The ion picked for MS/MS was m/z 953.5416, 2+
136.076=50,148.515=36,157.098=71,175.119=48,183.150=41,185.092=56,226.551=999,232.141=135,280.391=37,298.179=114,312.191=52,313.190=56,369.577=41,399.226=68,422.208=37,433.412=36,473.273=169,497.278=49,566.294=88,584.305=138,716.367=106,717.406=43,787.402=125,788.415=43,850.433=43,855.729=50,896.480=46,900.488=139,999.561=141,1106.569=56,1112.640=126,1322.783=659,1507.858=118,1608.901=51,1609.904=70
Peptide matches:
  SPLTGQPIIVIAAGGIADGR (0.99)
Calculated monoisotopic mass: 1905.0684 Da | Bond coverage: 11 of 19 | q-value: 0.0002 | From protein: Uncharacterized protein (FOMPIDRAFT_1021091, S8ESN2) | Residues whose order the peaks leave open: S1-P2, G5-Q6, P7-I8, A13-D18
Peak labels: 157.098 -> a_2 | 175.119 -> y_1 | 185.092 -> b_2 | 232.141 -> y_2 | 298.179 -> b_3 | 312.191 -> internal PLT | 313.190 -> internal IAAG | 399.226 -> b_4 | 566.294 -> b_6-H2O | 584.305 -> b_6 | 716.367 -> y_8 | 717.406 -> y_15-NH3²⁺ | 787.402 -> y_9 | 900.488 -> y_10 | 999.561 -> y_11 | 1112.640 -> y_12 | 1322.783 -> y_14 | 1507.858 -> y_16 | 1608.901 -> y_17 | 1609.904 -> y_17 M+1

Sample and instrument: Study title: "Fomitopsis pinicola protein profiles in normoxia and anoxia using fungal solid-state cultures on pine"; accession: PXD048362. This sample is of Fomitopsis pinicola origin. Proteins run briefly into SDS-PAGE, excised as a single band, trypsin digested; peptides analysed by LC-MS/MS on an Orbitrap (Q-Exactive HF / Exploris 480). The proteins underwent trypsin digestion. What were the spectra measured on? Orbitrap Exploris 480.